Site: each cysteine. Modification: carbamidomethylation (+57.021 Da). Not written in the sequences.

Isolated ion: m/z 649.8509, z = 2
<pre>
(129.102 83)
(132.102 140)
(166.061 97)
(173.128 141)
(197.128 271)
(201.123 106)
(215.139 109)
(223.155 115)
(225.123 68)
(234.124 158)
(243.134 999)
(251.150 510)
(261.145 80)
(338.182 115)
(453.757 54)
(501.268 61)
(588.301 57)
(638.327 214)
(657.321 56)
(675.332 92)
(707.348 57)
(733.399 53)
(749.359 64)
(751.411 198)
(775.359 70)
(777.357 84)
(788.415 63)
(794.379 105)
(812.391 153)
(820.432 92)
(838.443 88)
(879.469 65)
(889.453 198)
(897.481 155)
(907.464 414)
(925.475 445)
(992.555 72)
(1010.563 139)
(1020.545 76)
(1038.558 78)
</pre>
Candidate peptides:
* LHSKGDISSIEL	99%
Modifications: none
Error: -0.4 ppm
Cleavages seen: 8 of 11
Protein match: Succinate dehydrogenase [ubiquinone] flavoprotein subunit, mitochondrial (sdha-2, O44954)
Protein positions: 475-486
Organism: Caenorhabditis elegans
Observed mass: 1297.687 Da
Annotated peaks:
<pre>
(129.102 83) = unassigned
(132.102 140) = y1
(166.061 97) = unassigned
(173.128 141) = int(IS-CO)
(197.128 271) = unassigned
(201.123 106) = int(IS)
(215.139 109) = unassigned
(223.155 115) = a2
(225.123 68) = unassigned
(234.124 158) = unassigned
(243.134 999) = y2-H2O
(251.150 510) = b2
(261.145 80) = y2
(338.182 115) = b3
(453.757 54) = unassigned
(501.268 61) = unassigned
(588.301 57) = unassigned
(638.327 214) = b6
(657.321 56) = unassigned
(675.332 92) = unassigned
(707.348 57) = unassigned
(733.399 53) = b7-H2O
(749.359 64) = unassigned
(751.411 198) = b7
(775.359 70) = unassigned
(777.357 84) = unassigned
(788.415 63) = unassigned
(794.379 105) = unassigned
(812.391 153) = unassigned
(820.432 92) = b8-H2O
(838.443 88) = b8
(879.469 65) = unassigned
(889.453 198) = unassigned
(897.481 155) = a9
(907.464 414) = b9-H2O
(925.475 445) = b9
(992.555 72) = unassigned
(1010.563 139) = a10
(1020.545 76) = b10-H2O
(1038.558 78) = b10
</pre>

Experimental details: The sample derives from Caenorhabditis elegans. The sample: strain: syp-4::ha(ie29); gfp::cosa-1(meIs8); genotype: HA-tagged SYP-4, GFP-tagged COSA-1; material: meiotic nuclei from germline; time: young adult (48 hours after L1); medium: peptone-enriched nematode growth medium with E. coli OP50; treatment: bait: anti-HA antibody (SYP-4::HA); extract: anti-HA immunoprecipitation, in-gel digestion. Cleaved with chymotrypsin.